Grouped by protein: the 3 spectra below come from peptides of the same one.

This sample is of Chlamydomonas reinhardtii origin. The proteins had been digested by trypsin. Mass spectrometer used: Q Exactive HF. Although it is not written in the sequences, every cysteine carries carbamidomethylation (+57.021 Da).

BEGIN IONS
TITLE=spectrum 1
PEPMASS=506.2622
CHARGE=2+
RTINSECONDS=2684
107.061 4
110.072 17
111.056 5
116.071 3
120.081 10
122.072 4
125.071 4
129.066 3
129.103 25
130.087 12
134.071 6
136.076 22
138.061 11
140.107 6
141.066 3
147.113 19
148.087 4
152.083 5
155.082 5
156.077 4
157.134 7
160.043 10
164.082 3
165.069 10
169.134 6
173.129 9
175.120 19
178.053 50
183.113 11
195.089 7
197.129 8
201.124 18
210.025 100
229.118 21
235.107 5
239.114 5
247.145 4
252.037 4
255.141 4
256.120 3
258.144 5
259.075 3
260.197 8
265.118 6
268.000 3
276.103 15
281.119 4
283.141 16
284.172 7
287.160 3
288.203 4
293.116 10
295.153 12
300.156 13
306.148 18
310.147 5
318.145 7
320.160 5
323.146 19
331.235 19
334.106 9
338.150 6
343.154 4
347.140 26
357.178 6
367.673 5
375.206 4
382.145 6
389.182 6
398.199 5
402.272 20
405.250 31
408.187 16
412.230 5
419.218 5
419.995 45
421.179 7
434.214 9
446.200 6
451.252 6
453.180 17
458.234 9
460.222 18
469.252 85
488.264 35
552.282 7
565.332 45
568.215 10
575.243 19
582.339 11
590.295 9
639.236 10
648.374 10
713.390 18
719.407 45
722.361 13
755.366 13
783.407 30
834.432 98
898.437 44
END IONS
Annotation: [(147.113, "y1"), (260.197, "y2"), (331.235, "y3"), (402.272, "y4"), (565.332, "y5"), (783.407, "y7"), (898.437, "y8"), (229.118, "b2"), (300.156, "b3"), (129.103, "y1-H2O"), (130.087, "y1-NH3"), (648.374, "y6-CH4SO"), (719.407, "y7-CH4SO"), (834.432, "y8-CH4SO"), (201.124, "a2"), (136.076, "immonium Y")]
Ranked matches:
  LDAM[+15.9949]YAAIK, 99%
Likely interfering peptide: M[+15.9949]QAILEAHTPPSGSLGAGHK, 4+, precursor 505.26. Ions: b2 276.103, y2 284.172, b3 347.140, y4 412.230, b4 460.222, y5 469.252, y6 582.339

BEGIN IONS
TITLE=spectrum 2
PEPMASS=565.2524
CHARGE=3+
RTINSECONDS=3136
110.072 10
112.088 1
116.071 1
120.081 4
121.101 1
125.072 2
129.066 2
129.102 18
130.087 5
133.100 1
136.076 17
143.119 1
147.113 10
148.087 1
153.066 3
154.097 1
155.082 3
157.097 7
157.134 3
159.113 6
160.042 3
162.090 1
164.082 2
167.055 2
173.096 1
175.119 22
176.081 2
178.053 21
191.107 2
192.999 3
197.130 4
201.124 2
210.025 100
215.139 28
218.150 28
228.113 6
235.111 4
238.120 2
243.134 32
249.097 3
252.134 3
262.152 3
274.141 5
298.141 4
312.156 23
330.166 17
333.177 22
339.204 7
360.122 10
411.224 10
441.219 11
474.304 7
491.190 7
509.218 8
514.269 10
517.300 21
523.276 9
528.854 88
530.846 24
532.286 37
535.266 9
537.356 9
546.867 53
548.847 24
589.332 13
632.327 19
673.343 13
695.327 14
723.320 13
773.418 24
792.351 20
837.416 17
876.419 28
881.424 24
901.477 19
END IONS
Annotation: [(147.113, "y1"), (218.150, "y2"), (333.177, "y3"), (517.300, "y5"), (632.327, "y6"), (792.351, "y7"), (243.134, "b2"), (330.166, "b3"), (129.102, "y1-H2O"), (130.087, "y1-NH3"), (201.124, "y2-NH3"), (312.156, "b3-H2O"), (411.224, "b4-H2O"), (215.139, "a2"), (360.122, "int PDM[+15.9949]")]
Ranked matches:
  LESVPDM[+15.9949]NCDALDAK, 99%

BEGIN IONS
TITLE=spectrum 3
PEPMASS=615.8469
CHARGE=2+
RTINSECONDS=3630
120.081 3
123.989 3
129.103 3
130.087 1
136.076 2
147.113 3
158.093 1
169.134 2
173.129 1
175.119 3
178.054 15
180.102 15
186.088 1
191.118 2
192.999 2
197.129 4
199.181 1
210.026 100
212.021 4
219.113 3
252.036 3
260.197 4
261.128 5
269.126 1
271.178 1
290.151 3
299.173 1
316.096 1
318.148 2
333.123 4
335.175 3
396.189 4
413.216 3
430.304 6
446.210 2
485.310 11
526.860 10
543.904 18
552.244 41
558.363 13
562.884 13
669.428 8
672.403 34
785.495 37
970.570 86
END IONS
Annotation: [(147.113, "y1"), (260.197, "y2"), (430.304, "y4"), (558.363, "y6"), (672.403, "y7"), (785.495, "y8"), (970.570, "y10"), (261.128, "b2"), (318.148, "b3"), (446.210, "b4"), (129.103, "y1-H2O"), (130.087, "y1-NH3"), (197.129, "b2-CH4SO"), (290.151, "a3"), (158.093, "int GQ-CO"), (186.088, "int GQ"), (299.173, "int GQI"), (333.123, "int M[+15.9949]GQ"), (413.216, "int GQIN")]
Ranked matches:
  IM[+15.9949]GQINGAGLIK, 99%

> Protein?
Long-chain-fatty-acid--CoA ligase (CHLRE_13g566650v5, A0A2K3CZB0).

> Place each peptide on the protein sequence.
IMGQINGAGLIK (334-345), LESVPDMNCDALDAK (453-467), LDAMYAAIK (669-677).

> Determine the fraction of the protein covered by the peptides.
Of the 686 residues in the protein, the peptides cover 36, or 5%.